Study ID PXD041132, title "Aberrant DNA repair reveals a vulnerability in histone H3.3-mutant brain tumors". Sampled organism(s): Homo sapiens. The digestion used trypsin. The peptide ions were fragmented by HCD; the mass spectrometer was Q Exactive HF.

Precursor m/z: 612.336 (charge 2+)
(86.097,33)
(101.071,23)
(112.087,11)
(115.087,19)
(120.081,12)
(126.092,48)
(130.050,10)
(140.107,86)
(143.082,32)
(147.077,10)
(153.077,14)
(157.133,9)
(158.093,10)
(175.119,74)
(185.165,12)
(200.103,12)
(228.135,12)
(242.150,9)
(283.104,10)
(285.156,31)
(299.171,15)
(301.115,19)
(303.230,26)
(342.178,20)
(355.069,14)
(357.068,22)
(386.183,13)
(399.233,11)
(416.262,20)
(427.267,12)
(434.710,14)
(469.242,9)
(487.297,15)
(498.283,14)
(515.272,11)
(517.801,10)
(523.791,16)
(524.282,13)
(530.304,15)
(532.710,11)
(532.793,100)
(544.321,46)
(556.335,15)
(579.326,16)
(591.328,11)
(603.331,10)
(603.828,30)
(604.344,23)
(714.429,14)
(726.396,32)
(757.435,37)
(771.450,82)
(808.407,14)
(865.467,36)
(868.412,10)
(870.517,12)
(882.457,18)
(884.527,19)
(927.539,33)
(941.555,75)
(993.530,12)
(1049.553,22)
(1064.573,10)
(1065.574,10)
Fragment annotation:
m/z 175.12: y1
m/z 865.47: y6-NH3
m/z 143.08: b2
m/z 726.40: y5
m/z 603.83: parent-NH3^2
m/z 101.07: imm(Q)
m/z 1049.55: b9
m/z 416.26: y3
m/z 342.18: b4
m/z 115.09: a2
m/z 579.33: y4
m/z 808.41: b7
m/z 498.28: b5
m/z 120.08: imm(F)
m/z 993.53: y7-NH3
m/z 399.23: y3-NH3
m/z 112.09: imm(R-NH3)
m/z 1065.57: y8-NH3+i
m/z 158.09: y1-NH3
m/z 1064.57: y8-NH3
m/z 603.33: parent-H2O^2
Hits:
#1 AAAQRFYGK[Propionyl]R - probable, 90%
Formula: C55H86N18O14; Monoisotopic mass: 1222.6571 Da; Intensity explained: 30%; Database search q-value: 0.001; Protein: Leucine-rich repeat-containing protein 42 (LRRC42, Q9Y546); Location: 332-341; Order taken from the database: A3-Q4, G8-K9